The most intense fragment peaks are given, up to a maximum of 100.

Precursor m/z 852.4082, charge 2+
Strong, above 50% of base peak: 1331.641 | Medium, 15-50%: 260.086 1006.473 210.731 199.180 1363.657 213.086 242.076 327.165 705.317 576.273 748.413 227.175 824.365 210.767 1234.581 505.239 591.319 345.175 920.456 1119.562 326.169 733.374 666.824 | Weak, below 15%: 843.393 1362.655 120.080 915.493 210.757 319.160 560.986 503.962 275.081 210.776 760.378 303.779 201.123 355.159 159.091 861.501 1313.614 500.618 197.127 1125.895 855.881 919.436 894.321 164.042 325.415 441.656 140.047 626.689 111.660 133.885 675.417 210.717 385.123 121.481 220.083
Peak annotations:
* 319.16 = y(3) +DGK
* 505.24 = y(4) +W
* 576.27 = y(5) +A
* 705.32 = y(6) +E
* 1006.47 = y(9) +STI
* 1119.56 = y(10) +L
* 1234.58 = y(11) +D
* 1331.64 = y(12) +P
* 260.09 = b(3) +GDS
* 242.08 = b(3)-H2O
* 355.16 = b(4)-H2O
* 843.39 = precursor-H2O++
* 326.17 = internal-LPD
* 159.09 = imm(W)
Peptide call: GDSLPDLSTIEAWDGK, 0.99
Precursor mass error: -1.8 ppm
Matched intensity: 37%
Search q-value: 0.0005
Protein: protein disulfide-isomerase (LOC116298807, A0A6P8I3T1)
Residues: 397-412
Observed mass: 1702.802 Da
Order not shown by the fragments: G1-S3, S8-I10, D14-K16

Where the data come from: The specimen is from Actinia fragacea. The sample: extract: SDT buffer protein extract, trypsin digest. The protease used was trypsin. The measurements used Q Exactive HF as the mass spectrometer and HCD for fragmentation.